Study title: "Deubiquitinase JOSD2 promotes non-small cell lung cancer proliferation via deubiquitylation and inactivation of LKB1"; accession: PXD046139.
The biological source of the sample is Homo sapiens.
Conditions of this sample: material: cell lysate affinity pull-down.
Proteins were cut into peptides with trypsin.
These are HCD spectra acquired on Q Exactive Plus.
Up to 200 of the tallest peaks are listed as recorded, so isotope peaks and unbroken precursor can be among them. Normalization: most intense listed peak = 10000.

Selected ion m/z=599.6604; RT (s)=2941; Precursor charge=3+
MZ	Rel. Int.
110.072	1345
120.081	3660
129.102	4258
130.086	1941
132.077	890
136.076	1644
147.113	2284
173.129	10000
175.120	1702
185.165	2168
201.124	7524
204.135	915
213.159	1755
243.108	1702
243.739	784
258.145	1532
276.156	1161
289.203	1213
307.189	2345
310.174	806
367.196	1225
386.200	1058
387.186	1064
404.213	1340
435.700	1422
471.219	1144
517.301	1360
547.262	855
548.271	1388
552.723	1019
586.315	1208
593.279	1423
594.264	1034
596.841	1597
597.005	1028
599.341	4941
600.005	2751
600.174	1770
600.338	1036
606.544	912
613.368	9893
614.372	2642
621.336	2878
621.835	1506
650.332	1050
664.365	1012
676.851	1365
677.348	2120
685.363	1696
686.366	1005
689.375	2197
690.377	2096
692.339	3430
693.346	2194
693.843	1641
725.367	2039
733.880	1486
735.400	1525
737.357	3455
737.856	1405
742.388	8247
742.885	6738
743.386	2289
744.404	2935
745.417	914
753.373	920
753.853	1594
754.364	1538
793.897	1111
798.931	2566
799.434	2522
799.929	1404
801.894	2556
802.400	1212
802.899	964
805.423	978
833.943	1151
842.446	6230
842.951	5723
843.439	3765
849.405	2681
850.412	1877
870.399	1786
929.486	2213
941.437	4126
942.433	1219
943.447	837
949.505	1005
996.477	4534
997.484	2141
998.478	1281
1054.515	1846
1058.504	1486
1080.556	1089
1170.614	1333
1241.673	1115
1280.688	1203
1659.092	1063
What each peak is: 147.113 y1, 276.156 y2, 404.213 y3, 517.301 y4, 664.365 y5, 735.400 y6, 929.486 y7, 1170.614 y9, 1241.673 y10, 621.336 y10^2, 685.363 y11^2, 742.388 y12^2, 798.931 y13^2, 842.446 y14^2, 201.124 b2, 1280.688 b11, 129.102 y1-18, 130.086 y1-17, 258.145 y2-18, 386.200 y3-18, 387.186 y3-17, 676.851 y11-17^2, 733.880 y12-17^2, 833.943 y14-17^2, 173.129 a2, 243.108 int NQ, 110.072 imm(H), 120.081 imm(F), 621.835 y10^2 iso1, 677.348 y11-17^2 iso1, 742.885 y12^2 iso1, 743.386 y12^2 iso2, 799.434 y13^2 iso1, 799.929 y13^2 iso2, 842.951 y14^2 iso1
Peptide matches:
  ISINQALQH[Carbamidomethyl]AFIQEK (fairly high)
Calculated mass: 1795.9581 Da; Mass error: +0.7 ppm; Intensity explained: 45%; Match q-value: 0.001; Protein's organism: Homo sapiens; Neutral mass: 1795.959 Da